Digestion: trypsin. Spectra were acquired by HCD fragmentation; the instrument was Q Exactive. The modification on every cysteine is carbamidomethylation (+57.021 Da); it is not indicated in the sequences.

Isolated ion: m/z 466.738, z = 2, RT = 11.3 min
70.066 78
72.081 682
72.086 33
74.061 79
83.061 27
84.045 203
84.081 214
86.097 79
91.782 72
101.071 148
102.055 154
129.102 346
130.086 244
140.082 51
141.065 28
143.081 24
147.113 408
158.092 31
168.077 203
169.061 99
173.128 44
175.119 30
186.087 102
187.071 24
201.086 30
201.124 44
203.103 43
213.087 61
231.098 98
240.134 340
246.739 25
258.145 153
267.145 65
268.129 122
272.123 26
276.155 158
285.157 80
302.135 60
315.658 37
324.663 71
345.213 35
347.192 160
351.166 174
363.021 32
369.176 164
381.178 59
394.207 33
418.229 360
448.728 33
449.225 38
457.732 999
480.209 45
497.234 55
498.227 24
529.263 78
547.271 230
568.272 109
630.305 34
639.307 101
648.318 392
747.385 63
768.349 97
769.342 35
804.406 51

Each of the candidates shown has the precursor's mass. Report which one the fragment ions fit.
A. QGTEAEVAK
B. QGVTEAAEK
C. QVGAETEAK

Choice B (QGVTEAAEK). Matching the b and y ions to the spectrum gives 4 for A, 11 for B and 6 for C.

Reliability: almost certain
Peak assignments: imm. V 72.081, imm. T 74.061, imm. E-H2O 84.045, imm. K-NH3 84.081, a1 101.071, imm. E 102.055, y1-H2O 129.102, y1-NH3 130.086, internal-AA 143.081, y1 147.113, a2 158.092, b2-H2O 168.077, b2-NH3 169.061, internal-VT-CO 173.128, b2 186.087, internal-EA 201.086, internal-VT 201.124, internal-TE-CO 203.103, internal-TE-H2O 213.087, internal-TE 231.098, y2-H2O 258.145, b3-H2O 267.145, b3-NH3 268.129, internal-EAA 272.123, y2 276.155, b3 285.157, internal-TEA 302.135, y6-H2O 2+ 315.658, y6 2+ 324.663, y3 347.192, b4-NH3 369.176, y4 418.229, precursor-H2O 2+ 457.732, b5-H2O 497.234, y5-H2O 529.263, y5 547.271, b6-H2O 568.272, y6-H2O 630.305, b7-H2O 639.307, y6 648.318, y7 747.385, b8-H2O 768.349, b8-NH3 769.342, y8 804.406